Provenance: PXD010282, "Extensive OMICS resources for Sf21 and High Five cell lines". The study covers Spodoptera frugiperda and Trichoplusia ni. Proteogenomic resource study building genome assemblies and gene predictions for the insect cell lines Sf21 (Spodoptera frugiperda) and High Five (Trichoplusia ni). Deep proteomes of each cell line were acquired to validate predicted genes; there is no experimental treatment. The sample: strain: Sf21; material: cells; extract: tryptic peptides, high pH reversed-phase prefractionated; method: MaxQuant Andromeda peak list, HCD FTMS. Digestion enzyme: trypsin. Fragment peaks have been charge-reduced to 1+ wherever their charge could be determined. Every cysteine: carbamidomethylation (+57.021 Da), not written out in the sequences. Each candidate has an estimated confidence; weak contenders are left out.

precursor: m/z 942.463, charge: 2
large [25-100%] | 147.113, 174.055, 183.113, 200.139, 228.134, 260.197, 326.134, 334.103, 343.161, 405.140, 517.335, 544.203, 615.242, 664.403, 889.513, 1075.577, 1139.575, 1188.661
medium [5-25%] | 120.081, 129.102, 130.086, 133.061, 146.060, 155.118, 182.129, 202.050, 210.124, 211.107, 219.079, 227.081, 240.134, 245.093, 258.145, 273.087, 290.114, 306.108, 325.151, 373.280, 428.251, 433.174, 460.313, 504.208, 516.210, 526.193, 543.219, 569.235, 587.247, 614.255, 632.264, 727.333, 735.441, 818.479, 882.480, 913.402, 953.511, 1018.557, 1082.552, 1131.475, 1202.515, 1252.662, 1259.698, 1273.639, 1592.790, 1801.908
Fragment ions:
147.113,y1
260.197,y2
373.280,y3
460.313,y4
517.335,y5
664.403,y6
735.441,y7
882.480,y8
953.511,y9
1082.552,y10
1139.575,y11
1252.662,y12
228.134,b2
343.161,b3
632.264,b5
129.102,y1-H2O
130.086,y1-NH3
818.479,y8-CH4SO
889.513,y9-CH4SO
1018.557,y10-CH4SO
1075.577,y11-CH4SO
1188.661,y12-CH4SO
1259.698,y13-CH4SO
1592.790,y15-CH4SO
210.124,b2-H2O
211.107,b2-NH3
325.151,b3-H2O
326.134,b3-NH3
543.219,b4-H2O
544.203,b4-NH3
614.255,b5-H2O
615.242,b5-NH3
913.402,b8-H2O
1131.475,b10-H2O
1202.515,b11-H2O
200.139,a2
219.079,int. AM[Oxidation]
240.134,int. GSL-H2O
258.145,int. GSL
290.114,int. W[Dioxidation]A
306.108,int. DW[Dioxidation]-CO
334.103,int. DW[Dioxidation]
405.140,int. DW[Dioxidation]A
433.174,int. VDW[Dioxidation]
504.208,int. VDW[Dioxidation]A
120.081,imm. F
ID: QVDW[Dioxidation]ALGEAM[Oxidation]AFGSLLK
Assignment confidence: high, 90%
PTMs: dioxidation on W4 and oxidation on M10; Elemental formula: C84H130N20O27S; Calculated monoisotopic mass: 1882.9135 Da; Backbone bonds with an ion: 14 of 16; Precursor neutral mass: 1882.911 Da; Order taken from the database: Q1-V2, W4-A5